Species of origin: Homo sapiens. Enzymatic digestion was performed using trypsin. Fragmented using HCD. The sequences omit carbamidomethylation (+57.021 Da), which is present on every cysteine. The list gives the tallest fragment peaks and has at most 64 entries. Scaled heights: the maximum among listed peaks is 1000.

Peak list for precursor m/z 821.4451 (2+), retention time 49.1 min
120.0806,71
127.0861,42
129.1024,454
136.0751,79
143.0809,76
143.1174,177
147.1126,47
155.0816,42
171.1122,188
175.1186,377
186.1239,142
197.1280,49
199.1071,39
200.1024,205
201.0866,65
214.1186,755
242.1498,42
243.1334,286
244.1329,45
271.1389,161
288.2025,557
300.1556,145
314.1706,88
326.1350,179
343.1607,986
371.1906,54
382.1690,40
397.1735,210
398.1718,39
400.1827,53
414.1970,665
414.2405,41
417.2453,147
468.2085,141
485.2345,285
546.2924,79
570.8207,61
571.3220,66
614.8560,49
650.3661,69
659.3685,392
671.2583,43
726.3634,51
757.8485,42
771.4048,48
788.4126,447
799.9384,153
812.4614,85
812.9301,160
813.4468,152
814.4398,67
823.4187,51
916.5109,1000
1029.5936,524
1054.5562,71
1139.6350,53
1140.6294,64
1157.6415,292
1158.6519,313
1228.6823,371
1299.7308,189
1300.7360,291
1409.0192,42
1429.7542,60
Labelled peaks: 175.1186: y1; 288.2025: y2; 417.2453: y3; 546.2924: y4; 659.3685: y5; 788.4126: y6; 916.5109: y7; 1029.5936: y8; 1157.6415: y9; 1228.6823: y10; 1299.7308: y11; 650.3661: y11++; 214.1186: b2; 343.1607: b3; 414.1970: b4; 485.2345: b5; 1139.6350: y9-H2O; 1140.6294: y9-NH3; 570.8207: y9-NH3++; 186.1239: a2; 812.9301: precursor-NH3++; 143.0809: internal-AA; 200.1024: internal-AQ; 201.0866: internal-EA; 242.1498: internal-QI; 243.1334: internal-LE; 271.1389: internal-AAQ; 314.1706: internal-LEA; 400.1827: internal-EAAQ; 571.3220: y9-NH3++ M+1; 1158.6519: y9 M+1; 1300.7360: y11 M+1
Sequence: (+43.01)-GLEAAQIKELEELR
Reliability: high, 99%
Mods: carbamylation on the N-terminus
Theoretical neutral mass: 1640.8733 Da
Matched intensity: 76%
Bond coverage: 12 of 13
Protein: Nuclear mitotic apparatus protein 1 (NUMA1, Q14980)
Taxon: Homo sapiens